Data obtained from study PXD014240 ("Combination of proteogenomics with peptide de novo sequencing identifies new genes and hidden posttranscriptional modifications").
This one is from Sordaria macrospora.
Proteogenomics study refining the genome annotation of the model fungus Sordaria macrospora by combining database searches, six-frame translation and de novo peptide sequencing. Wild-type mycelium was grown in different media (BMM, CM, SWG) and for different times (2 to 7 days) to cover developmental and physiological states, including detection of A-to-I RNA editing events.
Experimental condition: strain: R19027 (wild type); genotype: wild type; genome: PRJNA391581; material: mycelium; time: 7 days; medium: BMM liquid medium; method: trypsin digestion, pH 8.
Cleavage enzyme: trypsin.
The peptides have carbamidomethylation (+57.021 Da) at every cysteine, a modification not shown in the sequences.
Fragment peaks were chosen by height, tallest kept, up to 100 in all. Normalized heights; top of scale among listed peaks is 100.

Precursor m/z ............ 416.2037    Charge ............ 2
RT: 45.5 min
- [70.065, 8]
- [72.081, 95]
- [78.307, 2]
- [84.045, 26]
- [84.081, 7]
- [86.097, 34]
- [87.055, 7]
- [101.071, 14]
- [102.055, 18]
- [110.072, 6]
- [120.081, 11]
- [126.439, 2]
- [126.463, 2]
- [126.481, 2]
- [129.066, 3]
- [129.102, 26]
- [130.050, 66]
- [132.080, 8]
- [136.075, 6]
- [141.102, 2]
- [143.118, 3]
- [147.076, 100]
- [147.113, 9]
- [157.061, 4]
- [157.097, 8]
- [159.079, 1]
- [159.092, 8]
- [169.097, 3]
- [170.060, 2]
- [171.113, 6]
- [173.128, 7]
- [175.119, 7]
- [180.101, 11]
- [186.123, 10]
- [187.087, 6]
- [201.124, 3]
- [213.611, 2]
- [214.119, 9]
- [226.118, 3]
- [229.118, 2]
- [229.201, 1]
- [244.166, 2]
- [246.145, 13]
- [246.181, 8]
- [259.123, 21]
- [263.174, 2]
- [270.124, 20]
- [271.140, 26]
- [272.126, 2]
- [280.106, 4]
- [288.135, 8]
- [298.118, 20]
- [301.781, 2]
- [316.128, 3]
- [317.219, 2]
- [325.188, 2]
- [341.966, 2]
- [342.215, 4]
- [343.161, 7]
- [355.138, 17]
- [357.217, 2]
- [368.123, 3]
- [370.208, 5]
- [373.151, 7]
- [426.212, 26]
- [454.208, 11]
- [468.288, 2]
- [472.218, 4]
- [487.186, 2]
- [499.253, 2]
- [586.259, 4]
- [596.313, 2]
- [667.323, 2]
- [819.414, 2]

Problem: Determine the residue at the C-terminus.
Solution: Q = glutamine.

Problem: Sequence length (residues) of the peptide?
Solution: The peptide is 7 residues long.

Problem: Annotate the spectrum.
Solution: y1 +Q at 147.08 | y2 +V at 246.15 | b2 +EW at 316.13 | b3 +G at 373.15 | b4 +V at 472.22 | b5 +N at 586.26 | y1-H2O at 129.07 | y1-NH3 at 130.05 | y2-NH3 at 229.12 | y3-NH3 at 343.16 | y5-NH3 at 499.25 | b2-H2O at 298.12 | b3-H2O at 355.14 | b4-H2O at 454.21 | b6-H2O at 667.32 | a1 at 102.06 | a2 at 288.14 | GV-CO internal at 129.10 | GV internal at 157.10 | VN-CO internal at 186.12 | VN internal at 214.12 | GVN internal at 271.14 | GVNV internal at 370.21 | imm V at 72.08 | imm E-H2O at 84.05 | imm N at 87.06 | imm Q at 101.07 | imm W at 159.09

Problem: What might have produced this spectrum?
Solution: EWGVNVQ - probable

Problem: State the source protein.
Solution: Serine hydroxymethyltransferase (SMACR_07643, A0A8S8ZYD5), residues 162 to 168.